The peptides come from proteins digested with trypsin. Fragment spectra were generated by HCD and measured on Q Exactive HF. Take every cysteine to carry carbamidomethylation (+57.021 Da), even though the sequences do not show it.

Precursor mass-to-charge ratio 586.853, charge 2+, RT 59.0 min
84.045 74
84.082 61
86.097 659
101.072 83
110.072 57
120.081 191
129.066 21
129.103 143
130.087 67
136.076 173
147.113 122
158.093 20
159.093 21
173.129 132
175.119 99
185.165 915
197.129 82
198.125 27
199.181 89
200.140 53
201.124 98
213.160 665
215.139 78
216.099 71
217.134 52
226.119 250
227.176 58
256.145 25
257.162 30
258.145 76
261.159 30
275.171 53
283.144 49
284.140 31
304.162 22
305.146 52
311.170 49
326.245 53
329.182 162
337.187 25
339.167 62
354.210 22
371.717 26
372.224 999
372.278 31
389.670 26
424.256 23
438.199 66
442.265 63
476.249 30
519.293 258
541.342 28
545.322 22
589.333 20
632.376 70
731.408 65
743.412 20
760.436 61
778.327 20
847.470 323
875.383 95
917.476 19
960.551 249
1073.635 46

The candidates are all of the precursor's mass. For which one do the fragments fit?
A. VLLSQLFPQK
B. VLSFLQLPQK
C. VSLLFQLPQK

A - VLLSQLFPQK.

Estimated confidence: 99%
Fragment annotation:
372.224 → y3
185.165 → a2
213.160 → b2
86.097 → imm. L/I
847.470 → y7
519.293 → y4
226.119 → internal PQ
960.551 → y8
120.081 → imm. F
329.182 → internal LSQ
129.103 → y1-H2O
173.129 → internal LS-CO
147.113 → y1
201.124 → internal LS
199.181 → internal LL-CO
101.072 → imm. Q
258.145 → y2-NH3
84.045 → imm. Q-NH3
216.099 → internal SQ
632.376 → y5
130.087 → y1-NH3
442.265 → internal LLSQ
760.436 → y6
84.082 → imm. K-NH3
227.176 → internal LL
326.245 → b3
275.171 → y2
311.170 → internal LSQ-H2O
1073.635 → y9
476.249 → internal SQLF
257.162 → y2-H2O
261.159 → internal LF
198.125 → internal PQ-CO
743.412 → y6-NH3